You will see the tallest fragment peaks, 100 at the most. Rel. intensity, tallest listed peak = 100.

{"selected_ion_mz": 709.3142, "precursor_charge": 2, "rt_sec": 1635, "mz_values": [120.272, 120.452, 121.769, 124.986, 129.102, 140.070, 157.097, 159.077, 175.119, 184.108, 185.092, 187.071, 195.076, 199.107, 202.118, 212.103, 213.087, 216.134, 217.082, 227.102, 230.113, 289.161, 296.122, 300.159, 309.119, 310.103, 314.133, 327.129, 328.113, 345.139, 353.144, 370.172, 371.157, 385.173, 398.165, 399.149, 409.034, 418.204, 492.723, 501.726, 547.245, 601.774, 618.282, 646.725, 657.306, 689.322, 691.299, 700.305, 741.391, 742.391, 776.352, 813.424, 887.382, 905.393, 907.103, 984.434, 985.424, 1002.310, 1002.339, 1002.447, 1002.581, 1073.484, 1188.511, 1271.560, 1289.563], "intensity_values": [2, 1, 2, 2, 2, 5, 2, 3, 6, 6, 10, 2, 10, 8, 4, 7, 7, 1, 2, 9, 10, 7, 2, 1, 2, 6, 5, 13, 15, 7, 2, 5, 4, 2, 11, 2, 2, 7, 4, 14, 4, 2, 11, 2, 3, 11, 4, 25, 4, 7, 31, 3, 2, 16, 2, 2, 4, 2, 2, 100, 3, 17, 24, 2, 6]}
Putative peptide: QTDAPESAAEENR
Chance of being right: 99%
PTMs: none | Molecular formula: C55H88N18O26 | Order not fixed by the main ion series: none
Fragment annotation:
| m/z | ion |
|---|---|
| 159.077 | internal-SA |
| 175.119 | y1 |
| 187.071 | internal-DA |
| 199.107 | internal-PE-CO |
| 202.118 | a2 |
| 212.103 | b2-H2O |
| 213.087 | b2-NH3 |
| 217.082 | internal-TD |
| 227.102 | internal-PE |
| 230.113 | b2 |
| 289.161 | y2 |
| 296.122 | internal-PES-H2O |
| 314.133 | internal-PES |
| 327.129 | b3-H2O |
| 328.113 | b3-NH3 |
| 345.139 | b3 |
| 385.173 | internal-TDAP |
| 398.165 | b4-H2O |
| 399.149 | b4-NH3 |
| 418.204 | y3 |
| 492.723 | y9-H2O++ |
| 501.726 | y9++ |
| 547.245 | y4 |
| 618.282 | y5 |
| 689.322 | y6 |
| 700.305 | prec-H2O++ |
| 776.352 | y7 |
| 887.382 | y8-H2O |
| 905.393 | y8 |
| 984.434 | y9-H2O |
| 985.424 | y9-NH3 |
| 1002.447 | y9 |
| 1073.484 | y10 |
| 1188.511 | y11 |
| 1289.563 | y12 |

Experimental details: The sample is from Marchantia polymorpha. The protein sample was treated with trypsin for digestion. For these measurements the instrument was Orbitrap Exploris 480 and fragmentation was done by HCD.